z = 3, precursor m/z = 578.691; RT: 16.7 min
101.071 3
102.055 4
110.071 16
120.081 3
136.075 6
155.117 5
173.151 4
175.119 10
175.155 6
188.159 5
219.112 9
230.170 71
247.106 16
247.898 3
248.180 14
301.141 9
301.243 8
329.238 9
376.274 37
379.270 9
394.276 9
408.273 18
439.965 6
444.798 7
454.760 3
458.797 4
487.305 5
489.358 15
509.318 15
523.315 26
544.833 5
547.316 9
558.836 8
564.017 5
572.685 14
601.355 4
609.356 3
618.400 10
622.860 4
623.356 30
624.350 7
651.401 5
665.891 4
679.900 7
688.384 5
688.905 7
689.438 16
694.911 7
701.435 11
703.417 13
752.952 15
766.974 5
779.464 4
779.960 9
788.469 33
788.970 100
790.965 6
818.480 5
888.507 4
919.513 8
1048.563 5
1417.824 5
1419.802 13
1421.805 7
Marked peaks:
376.274	y1 +K(tmt)
489.358	y2 +L
618.400	y3 +E
689.438	y4 +A
818.480	y5 +E
1048.563	y7 +ET
703.417	y8(2+) +K(tmt)
329.238	b1 +(tmt)-V
408.273	b3(2+) +K(tmt)E
458.797	b4(2+) +T
523.315	b5(2+) +E
558.836	b6(2+) +A
623.356	b7(2+) +E
679.900	b8(2+) +L
301.243	a1
572.685	precursor-18(3+)
102.055	immonium E
230.170	intact tag
Peptide call: (tmt)-VK(tmt)ETEAELK(tmt)
Conf.: very strong
Modified residues: a TMT 6/10/11-plex tag on the N-terminus, a TMT 6/10/11-plex tag on K2 and a TMT 6/10/11-plex tag on K9
Molecular formula: C69[13C]12H139N14[15N]3O23
Calculated mass: 1733.0543 Da
Matched intensity: 40%
Bonds covered: 8 of 8
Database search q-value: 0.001
From protein: Septin (SEPTIN8, A0A8V0YP86)
Position in protein: 350-358
Species: Gallus gallus
Neutral mass: 1733.051 Da
Residues whose order the peaks leave open: none

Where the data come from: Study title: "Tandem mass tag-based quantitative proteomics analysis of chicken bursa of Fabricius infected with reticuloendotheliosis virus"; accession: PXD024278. Sample: Gallus gallus. Sample details: strain: specific-pathogen-free chicken; material: bursa of Fabricius; fraction: 8. The proteins had been digested by trypsin. Precursors were fragmented using HCD; instrument: Q Exactive Plus.